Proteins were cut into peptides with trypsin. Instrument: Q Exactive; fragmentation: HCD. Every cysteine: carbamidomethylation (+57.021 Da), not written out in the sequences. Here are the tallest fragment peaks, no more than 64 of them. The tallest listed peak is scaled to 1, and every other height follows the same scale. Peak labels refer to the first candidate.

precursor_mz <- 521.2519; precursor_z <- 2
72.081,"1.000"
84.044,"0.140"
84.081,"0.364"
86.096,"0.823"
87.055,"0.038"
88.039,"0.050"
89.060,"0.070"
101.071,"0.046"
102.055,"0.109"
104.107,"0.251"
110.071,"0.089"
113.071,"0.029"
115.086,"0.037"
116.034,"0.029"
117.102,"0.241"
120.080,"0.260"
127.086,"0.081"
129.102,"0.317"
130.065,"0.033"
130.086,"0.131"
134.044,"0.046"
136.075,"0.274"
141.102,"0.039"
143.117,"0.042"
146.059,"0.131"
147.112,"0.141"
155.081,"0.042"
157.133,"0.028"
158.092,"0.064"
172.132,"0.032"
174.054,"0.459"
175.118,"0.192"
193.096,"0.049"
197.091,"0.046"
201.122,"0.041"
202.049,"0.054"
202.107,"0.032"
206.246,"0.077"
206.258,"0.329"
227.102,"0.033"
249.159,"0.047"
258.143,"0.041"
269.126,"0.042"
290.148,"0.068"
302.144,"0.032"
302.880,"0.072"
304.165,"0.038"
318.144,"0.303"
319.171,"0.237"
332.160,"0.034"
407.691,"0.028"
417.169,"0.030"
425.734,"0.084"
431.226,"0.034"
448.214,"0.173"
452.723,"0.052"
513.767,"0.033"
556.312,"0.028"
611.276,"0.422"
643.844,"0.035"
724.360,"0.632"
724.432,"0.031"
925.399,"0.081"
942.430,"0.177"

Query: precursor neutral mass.
M = (m/z − 1.00728) × 2 = 1040.489 Da.

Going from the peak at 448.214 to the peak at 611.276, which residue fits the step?
Gap: 163.062 | Match: tyrosine (Y) | Residue mass: 163.063

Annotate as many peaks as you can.
175.12,y1
319.17,y3
448.21,y4
611.28,y5
724.36,y6
942.43,y7
318.14,b2
431.23,b3
158.09,y1-17
302.14,y3-17
925.40,y7-17
290.15,a2
304.17,internal-W[+31.9898]L-28
332.16,internal-W[+31.9898]L
72.08,imm. V
84.04,imm. E-18
86.10,imm. L/I
102.06,imm. E
136.08,imm. Y

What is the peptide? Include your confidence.
VW[+31.9898]LYEGSR
Estimated confidence: 0.90
Competing matches: none